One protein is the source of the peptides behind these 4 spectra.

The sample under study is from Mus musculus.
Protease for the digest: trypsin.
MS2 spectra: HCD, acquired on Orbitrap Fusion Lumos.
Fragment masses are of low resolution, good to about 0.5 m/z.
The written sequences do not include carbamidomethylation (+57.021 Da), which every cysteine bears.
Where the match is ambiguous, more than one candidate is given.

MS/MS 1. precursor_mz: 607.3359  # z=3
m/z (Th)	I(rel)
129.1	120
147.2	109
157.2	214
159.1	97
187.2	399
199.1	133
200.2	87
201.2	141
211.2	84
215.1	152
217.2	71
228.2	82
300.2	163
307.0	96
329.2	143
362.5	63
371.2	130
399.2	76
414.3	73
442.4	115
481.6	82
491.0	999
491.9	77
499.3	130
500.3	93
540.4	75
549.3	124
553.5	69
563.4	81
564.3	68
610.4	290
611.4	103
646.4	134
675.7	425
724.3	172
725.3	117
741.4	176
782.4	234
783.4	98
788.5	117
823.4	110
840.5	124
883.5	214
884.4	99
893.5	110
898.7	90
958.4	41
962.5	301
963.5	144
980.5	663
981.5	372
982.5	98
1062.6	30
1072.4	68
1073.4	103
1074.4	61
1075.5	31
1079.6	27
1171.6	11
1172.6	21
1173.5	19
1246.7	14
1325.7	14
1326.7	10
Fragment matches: 147.2 y1 +K | 553.5 y5 | 610.4 y6 +G | 782.4 y8 +GD | 883.5 y9 +T | 980.5 y10 +P | 491.0 y10++ | 1079.6 y11 +V | 540.4 y11++ | 215.1 b2 +TL | 329.2 b3 +N | 741.4 b7 | 371.2 b7++ | 840.5 b8 +V | 129.1 y1-H2O | 228.2 y2-H2O | 1062.6 y11-NH3 | 724.3 b7-NH3 | 823.4 b8-NH3 | 187.2 a2 | 414.3 a4 | 442.4 y9++ or b4 | 611.4 y6 13C | 783.4 y8 13C | 884.4 y9 13C | 981.5 y10 13C
Putative peptide: TLNINGQVPTGDGPPLVK
Chance of being right: 99%

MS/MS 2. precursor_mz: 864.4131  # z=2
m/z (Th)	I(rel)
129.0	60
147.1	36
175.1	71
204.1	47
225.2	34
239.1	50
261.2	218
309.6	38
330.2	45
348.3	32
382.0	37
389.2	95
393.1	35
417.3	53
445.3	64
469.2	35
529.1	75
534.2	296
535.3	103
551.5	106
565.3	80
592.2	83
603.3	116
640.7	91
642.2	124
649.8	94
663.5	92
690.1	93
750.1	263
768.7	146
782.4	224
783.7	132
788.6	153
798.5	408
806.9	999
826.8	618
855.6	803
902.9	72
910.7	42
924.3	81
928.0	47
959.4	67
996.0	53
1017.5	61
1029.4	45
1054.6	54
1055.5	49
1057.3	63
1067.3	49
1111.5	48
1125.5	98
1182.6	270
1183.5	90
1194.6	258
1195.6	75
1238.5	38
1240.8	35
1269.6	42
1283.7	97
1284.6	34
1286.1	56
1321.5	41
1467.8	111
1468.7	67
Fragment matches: 147.1 y1 +K | 261.2 y2 +N | 389.2 y3 +K | 603.3 y5 +LT | 1182.6 y10 | 592.2 y10++ | 1283.7 y11 +T | 330.2 b4 | 445.3 b5 +D | 1125.5 b11 | 1238.5 b12 +L | 1467.8 b14 +TK | 129.0 y1-H2O | 529.1 b6-NH3 | 1321.5 b13-H2O | 417.3 a5 | 855.6 precursor-H2O++ | 1183.5 y10 13C | 1284.6 y11 13C | 1468.7 b14 13C
Putative peptide: ASNGDTPTHEDLTKNK
Chance of being right: 99%

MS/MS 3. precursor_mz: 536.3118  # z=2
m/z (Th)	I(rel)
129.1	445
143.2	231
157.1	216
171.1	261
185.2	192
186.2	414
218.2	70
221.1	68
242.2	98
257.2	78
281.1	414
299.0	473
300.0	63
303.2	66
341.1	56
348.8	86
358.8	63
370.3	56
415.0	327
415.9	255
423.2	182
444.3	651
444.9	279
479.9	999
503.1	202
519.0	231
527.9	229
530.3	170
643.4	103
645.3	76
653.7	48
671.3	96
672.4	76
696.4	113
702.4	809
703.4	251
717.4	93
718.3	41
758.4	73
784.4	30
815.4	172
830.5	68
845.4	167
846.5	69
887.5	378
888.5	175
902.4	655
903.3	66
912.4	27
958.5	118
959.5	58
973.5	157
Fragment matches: 645.3 y5 | 702.4 y6 +G | 830.5 y7 +K | 887.5 y8 +G | 444.3 y8++ | 958.5 y9 +A | 479.9 y9++ | 185.2 b2 +LA | 242.2 b3 +G | 370.3 b4 +K | 671.3 b7 +GED | 784.4 b8 +L | 643.4 a7 | 157.1 a2 or y1-H2O | 703.4 y6 13C | 888.5 y8 13C | 959.5 y9 13C
Putative peptide: LAGKGEDLIR
Chance of being right: 99%

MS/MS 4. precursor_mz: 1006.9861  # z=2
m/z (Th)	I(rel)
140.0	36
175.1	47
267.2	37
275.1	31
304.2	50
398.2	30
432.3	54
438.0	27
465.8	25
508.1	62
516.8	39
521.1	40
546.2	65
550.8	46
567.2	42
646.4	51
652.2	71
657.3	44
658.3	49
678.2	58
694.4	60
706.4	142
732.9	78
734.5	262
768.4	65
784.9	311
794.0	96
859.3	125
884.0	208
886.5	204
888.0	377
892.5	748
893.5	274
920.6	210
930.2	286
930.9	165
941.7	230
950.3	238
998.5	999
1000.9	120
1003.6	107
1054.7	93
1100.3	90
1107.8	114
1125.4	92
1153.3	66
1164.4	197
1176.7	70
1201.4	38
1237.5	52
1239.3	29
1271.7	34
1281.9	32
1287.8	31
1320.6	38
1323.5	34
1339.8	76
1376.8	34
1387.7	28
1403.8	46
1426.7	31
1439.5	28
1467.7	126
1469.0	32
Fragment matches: 175.1 y1 +R | 304.2 y2 +E | 432.3 y3 +K | 1003.6 y8 | 784.9 y13++ | 1125.4 b11 | 657.3 y5-NH3 | 734.5 y12++ or b14++ | 1467.7 b14 or y12
Putative peptide: ASNGDTPTHEDLTKNKER
Chance of being right: 99%

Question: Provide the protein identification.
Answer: Protein 4.1 (Epb41, P48193).

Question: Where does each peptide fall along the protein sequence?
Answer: ASNGDTPTHEDLTKNK (57-72), ASNGDTPTHEDLTKNKER (57-74), LAGKGEDLIR (630-639), TLNINGQVPTGDGPPLVK (710-727).

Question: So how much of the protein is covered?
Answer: Together they cover 46 out of 858 residues (5%).